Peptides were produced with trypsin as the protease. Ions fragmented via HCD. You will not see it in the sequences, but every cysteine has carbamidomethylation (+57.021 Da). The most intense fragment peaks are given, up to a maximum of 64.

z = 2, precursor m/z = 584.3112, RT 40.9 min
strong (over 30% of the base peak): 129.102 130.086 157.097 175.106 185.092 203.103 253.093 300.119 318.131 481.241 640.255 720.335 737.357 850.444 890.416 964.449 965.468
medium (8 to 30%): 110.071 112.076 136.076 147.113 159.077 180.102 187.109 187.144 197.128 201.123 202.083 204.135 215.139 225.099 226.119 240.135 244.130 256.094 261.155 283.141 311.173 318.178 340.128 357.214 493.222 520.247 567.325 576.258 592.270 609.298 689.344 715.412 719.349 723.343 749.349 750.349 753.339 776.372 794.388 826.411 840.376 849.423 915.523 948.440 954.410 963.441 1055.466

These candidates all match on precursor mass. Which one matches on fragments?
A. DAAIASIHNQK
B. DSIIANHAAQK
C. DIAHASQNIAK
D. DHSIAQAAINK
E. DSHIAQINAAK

DHSIAQAAINK, candidate D. How many b and y ions match? 1 for A, 1 for B, 2 for C, 8 for D and 3 for E.

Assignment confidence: 0.98
Fragment assignments: y1+ 147.113, y2+ 261.155, y7+ 715.412, y9+ 915.523, b2+ 253.093, b3+ 340.128, b7+ 723.343, b8+ 794.388, y1-H2O+ 129.102, y1-NH3+ 130.086, y2-NH3+ 244.130, y3-NH3+ 357.214, b8-H2O+ 776.372, a2+ 225.099, imm. H 110.071